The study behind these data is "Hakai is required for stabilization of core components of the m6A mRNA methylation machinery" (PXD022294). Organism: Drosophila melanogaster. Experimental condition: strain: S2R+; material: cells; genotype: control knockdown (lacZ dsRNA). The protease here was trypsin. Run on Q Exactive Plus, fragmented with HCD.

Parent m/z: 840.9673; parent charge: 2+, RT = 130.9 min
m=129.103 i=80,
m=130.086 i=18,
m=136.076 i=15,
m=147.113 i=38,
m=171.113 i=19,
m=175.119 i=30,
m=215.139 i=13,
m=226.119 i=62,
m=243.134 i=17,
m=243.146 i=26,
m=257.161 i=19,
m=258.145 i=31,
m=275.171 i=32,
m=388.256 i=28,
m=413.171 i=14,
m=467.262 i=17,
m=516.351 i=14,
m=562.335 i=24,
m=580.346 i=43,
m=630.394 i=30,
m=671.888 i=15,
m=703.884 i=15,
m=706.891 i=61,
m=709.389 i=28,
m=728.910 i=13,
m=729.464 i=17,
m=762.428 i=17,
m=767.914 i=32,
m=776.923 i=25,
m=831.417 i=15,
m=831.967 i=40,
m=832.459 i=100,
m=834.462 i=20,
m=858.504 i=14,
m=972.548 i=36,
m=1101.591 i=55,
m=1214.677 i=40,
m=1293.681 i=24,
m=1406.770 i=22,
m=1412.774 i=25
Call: (-17.03)-QINKLENEVNKLQK
Confidence in the match: 99%
PTMs: cyclisation to pyroglutamate on the N-terminus; Chemical formula: C73H125N21O24; Calculated mass: 1679.9206 Da; Share of listed intensity explained: 74%; Source protein: Enhancer of mRNA-decapping protein 4 homolog (Ge-1, Q9VKK1); Protein positions: 911-924; Organism: Drosophila melanogaster; Observed mass: 1679.920 Da; Order taken from the database: Q1-I2
Labelled peaks: y1-H2O = 129.103, y1-NH3 = 130.086, y1 = 147.113, int. LE-CO = 215.139, int. LE = 243.134, int. NK = 243.146, y2-H2O = 257.161, y2-NH3 = 258.145, y2 = 275.171, y3 = 388.256, b4 = 467.262, y4 = 516.351, b5-H2O = 562.335, b5 = 580.346, y5 = 630.394, y11^2 = 671.888, b12^2 = 703.884, b6 = 709.389, y12^2 = 728.910, y6 = 729.464, b13^2 = 767.914, precursor-H2O^2 = 831.967, precursor-NH3^2 = 832.459, y7 = 858.504, y8 = 972.548, y9 = 1101.591, y10 = 1214.677, b11 = 1293.681, b12 = 1406.770